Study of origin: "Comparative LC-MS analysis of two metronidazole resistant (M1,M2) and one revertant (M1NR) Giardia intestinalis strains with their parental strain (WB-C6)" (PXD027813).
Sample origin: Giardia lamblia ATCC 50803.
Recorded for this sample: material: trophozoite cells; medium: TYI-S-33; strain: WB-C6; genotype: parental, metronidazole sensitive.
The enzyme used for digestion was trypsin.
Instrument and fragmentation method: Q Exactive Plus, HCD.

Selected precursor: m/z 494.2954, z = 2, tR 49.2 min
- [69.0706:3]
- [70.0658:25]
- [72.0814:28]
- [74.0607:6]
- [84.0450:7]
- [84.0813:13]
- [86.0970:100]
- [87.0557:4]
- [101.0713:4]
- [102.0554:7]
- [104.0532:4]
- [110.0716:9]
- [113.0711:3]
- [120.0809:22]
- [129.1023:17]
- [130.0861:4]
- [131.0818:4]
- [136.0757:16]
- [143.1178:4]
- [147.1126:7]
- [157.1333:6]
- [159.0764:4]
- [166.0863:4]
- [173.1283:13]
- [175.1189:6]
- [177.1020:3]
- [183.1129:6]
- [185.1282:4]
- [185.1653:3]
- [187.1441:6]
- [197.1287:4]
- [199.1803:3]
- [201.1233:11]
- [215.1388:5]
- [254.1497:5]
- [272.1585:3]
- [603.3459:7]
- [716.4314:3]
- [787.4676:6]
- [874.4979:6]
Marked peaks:
86.0970: Imm-L/I
129.1023: y1-H2O
173.1283: a2
84.0813: Imm-K-NH3
201.1233: b2
147.1126: y1
603.3459: y6
84.0450: Imm-Q-NH3
787.4676: y8
874.4979: y9
183.1129: b2-H2O
157.1333: int AL-CO
254.1497: b3-H2O
101.0713: Imm-Q
159.0764: int SA
131.0818: int SA-CO
185.1282: int AL
130.0861: y1-NH3
716.4314: y7
272.1585: b3
Possible peptides:
* ISALSQALGK, confident
Modified residues: none | Chemical formula: C43H78N12O14 | Calculated mass: 986.5760 Da | Precursor error: +0.2 ppm | Matched intensity: 58% | Bond coverage: 5 of 9 | From protein: Zinc finger domain-containing protein (GL50803_0035670, A8BCP1) | Protein positions: 162-171 | Species: Giardia intestinalis | Order not shown by the fragments: S5-G9